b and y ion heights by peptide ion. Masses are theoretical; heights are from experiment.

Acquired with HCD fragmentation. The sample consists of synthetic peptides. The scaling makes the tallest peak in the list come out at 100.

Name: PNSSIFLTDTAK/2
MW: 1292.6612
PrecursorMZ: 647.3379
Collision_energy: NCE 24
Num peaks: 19
147.113 8 y1
212.103 54 b2
218.150 4 y2
299.135 24 b3
319.198 15 y3
386.167 17 b4
434.225 9 y4
499.251 16 b5
535.272 26 y5
646.320 9 b6
648.356 32 y6
759.404 9 b7
795.425 100 y7
860.451 5 b8
908.509 33 y8
975.478 6 b9
995.541 31 y9
1082.573 93 y10
1196.616 46 y11

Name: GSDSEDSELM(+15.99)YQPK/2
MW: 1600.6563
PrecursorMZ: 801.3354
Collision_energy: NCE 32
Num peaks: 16
145.061 20 b2
147.113 31 y1
244.166 100 y2
260.088 28 b3
347.120 17 b4
372.224 19 y3
535.287 26 y4
591.189 7 b6
682.323 29 y5
795.407 33 y6
807.264 6 b8
924.450 19 y7
1011.482 30 y8
1126.509 43 y9
1255.551 15 y10
1342.583 7 y11

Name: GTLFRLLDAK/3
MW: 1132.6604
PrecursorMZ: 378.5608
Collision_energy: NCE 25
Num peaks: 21
147.113 17 y1
159.076 21 b2
218.150 90 y2
223.634 1 y4²⁺
272.160 1 b3
288.169 1 b5²⁺
333.177 7 y3
344.711 1 b6²⁺
358.227 4 y6²⁺
431.761 68 y7²⁺
446.261 3 y4
488.303 100 y8²⁺
494.285 2 b9²⁺
538.827 2 y9²⁺
559.345 3 y5
575.330 1 b5
688.414 2 b6
715.446 1 y6
801.498 1 b7
862.515 1 y7
916.525 1 b8

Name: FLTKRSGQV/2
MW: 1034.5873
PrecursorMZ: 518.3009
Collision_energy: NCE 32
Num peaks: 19
118.086 2 y1
246.145 1 y2
261.160 19 b2
337.701 1 y6²⁺
362.207 2 b3
367.221 1 b6²⁺
388.225 23 y7²⁺
390.198 1 y4
395.732 2 b7²⁺
444.767 24 y8²⁺
459.761 8 b8²⁺
546.299 10 y5
646.404 2 b5
674.394 19 y6
733.436 1 b6
775.442 100 y7
790.457 4 b7
888.526 10 y8
918.516 3 b8

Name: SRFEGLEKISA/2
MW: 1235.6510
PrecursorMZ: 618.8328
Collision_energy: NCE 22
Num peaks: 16
177.087 3 y2
244.140 1 b2
290.171 6 y3
418.266 5 y4
474.251 8 b8²⁺
520.251 4 b4
530.793 100 b9²⁺
547.309 1 y5
574.309 33 b10²⁺
577.273 1 b5
690.357 6 b6
717.414 2 y7
819.400 16 b7
947.495 17 b8
993.525 1 y9
1060.579 2 b9

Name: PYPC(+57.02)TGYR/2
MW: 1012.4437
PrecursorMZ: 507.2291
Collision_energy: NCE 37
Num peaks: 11
175.119 8 y1
261.123 6 b2
328.645 1 y5²⁺
338.182 1 y2
377.171 18 y6²⁺
395.204 4 y3
458.703 1 y7²⁺
496.251 18 y4
656.282 30 y5
753.335 100 y6
916.398 8 y7

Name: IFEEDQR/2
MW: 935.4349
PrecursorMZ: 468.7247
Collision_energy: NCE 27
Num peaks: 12
175.119 3 y1
261.160 26 b2
303.178 36 y2
338.648 1 y5²⁺
390.202 3 b3
412.183 10 y6²⁺
418.204 6 y3
519.245 1 b4
547.247 21 y4
634.272 1 b5
676.290 100 y5
823.358 52 y6

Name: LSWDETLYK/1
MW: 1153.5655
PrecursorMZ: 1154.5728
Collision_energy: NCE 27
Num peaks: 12
310.176 24 y2
423.260 61 y3
502.230 19 b4
524.308 100 y4
631.272 25 b5
653.350 78 y5
732.320 91 b6
768.377 34 y6
845.404 86 b7
954.457 51 y7
1008.467 63 b8
1041.489 15 y8

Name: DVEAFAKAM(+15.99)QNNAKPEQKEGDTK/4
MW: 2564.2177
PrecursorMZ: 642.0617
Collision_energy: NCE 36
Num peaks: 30
147.113 26 y1
215.103 100 b2
248.160 97 y2
344.145 38 b3
363.187 3 y3
415.182 12 b4
420.209 16 y4
516.254 31 y9²⁺
549.251 15 y5
580.301 8 y10²⁺
615.820 3 y11²⁺
644.986 12 y17³⁺
668.665 13 y18³⁺
672.841 4 y12²⁺
677.346 11 y6
717.688 17 y19³⁺
729.863 4 y13²⁺
741.367 20 y20³⁺
773.362 4 b21³⁺
784.381 43 y21³⁺
793.892 4 y14²⁺
805.405 9 y7
867.410 8 y15²⁺
902.928 17 y16²⁺
934.448 5 y8
966.976 7 y17²⁺
1002.494 7 y18²⁺
1031.500 74 y9
1159.595 5 y10
1230.632 2 y11

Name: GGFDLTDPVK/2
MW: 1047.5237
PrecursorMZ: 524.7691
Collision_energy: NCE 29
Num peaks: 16
115.050 4 b2
147.113 13 y1
246.181 2 y2
262.119 15 b3
343.234 56 y3
377.146 20 b4
458.261 14 y4
467.748 9 y8²⁺
490.230 5 b5
559.309 57 y5
591.277 1 b6
672.393 57 y6
706.304 2 b7
787.420 100 y7
902.425 1 b9
934.488 6 y8

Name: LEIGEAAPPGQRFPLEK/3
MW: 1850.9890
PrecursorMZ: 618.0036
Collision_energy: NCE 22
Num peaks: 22
147.113 1 y1
243.134 94 b2
276.155 1 y2
356.218 15 b3
413.239 5 b4
486.292 1 y4
536.301 2 y9²⁺
542.282 7 b5
584.827 52 y10²⁺
610.325 1 b12²⁺
613.319 6 b6
620.346 36 y11²⁺
655.864 45 y12²⁺
684.356 5 b7
720.386 20 y13²⁺
732.386 2 b14²⁺
748.896 100 y14²⁺
788.928 1 b15²⁺
805.438 96 y15²⁺
869.960 8 y16²⁺
1071.595 1 y9
1168.647 2 y10

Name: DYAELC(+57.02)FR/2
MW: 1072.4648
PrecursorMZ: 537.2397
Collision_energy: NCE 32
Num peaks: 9
175.119 11 y1
279.098 35 b2
322.187 10 y2
350.135 12 b3
479.177 4 b4
482.218 24 y3
595.302 53 y4
724.345 51 y5
795.382 100 y6

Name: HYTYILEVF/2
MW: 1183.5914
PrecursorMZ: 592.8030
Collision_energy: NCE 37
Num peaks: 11
166.086 71 y1
265.155 26 y2
301.130 74 b2
339.666 1 b5²⁺
396.208 1 b6²⁺
402.177 24 b3
565.241 59 b4
678.325 100 b5
791.409 43 b6
920.451 25 b7
1019.520 1 b8